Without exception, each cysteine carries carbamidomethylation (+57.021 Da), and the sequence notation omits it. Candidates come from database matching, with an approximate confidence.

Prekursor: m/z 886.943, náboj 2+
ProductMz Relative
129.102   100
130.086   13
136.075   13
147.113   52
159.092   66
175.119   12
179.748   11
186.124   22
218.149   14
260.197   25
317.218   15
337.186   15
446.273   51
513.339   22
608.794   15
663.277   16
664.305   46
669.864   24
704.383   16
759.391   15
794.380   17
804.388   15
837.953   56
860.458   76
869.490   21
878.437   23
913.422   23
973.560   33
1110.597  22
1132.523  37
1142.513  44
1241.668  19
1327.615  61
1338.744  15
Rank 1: GKCTTDHISAAGQWLK, secure, 99%
Modified residues: only the fixed ones
Explained intensity: 67%
Bonds covered: 8 of 15
Order not fixed by the main ion series: G1-K2, C3-D6, S9-A11, G12-Q13
Fragment annotation: 129.102 [y1-H2O+], 860.458 [y8+], 159.092 [W immonium], 1327.615 [b13+], 147.113 [y1+], 446.273 [y3+], 664.305 [b13++], 1142.513 [b11+], 973.560 [y9+], 260.197 [y2+], 878.437 [prec-NH3++], 913.422 [b8+], 1110.597 [y10+], 186.124 [b2+], 794.380 [y14++], 663.277 [b6+], 130.086 [y1-NH3+]

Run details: Species sampled: Dreissena polymorpha. The protease used was trypsin. The instrument was Q Exactive.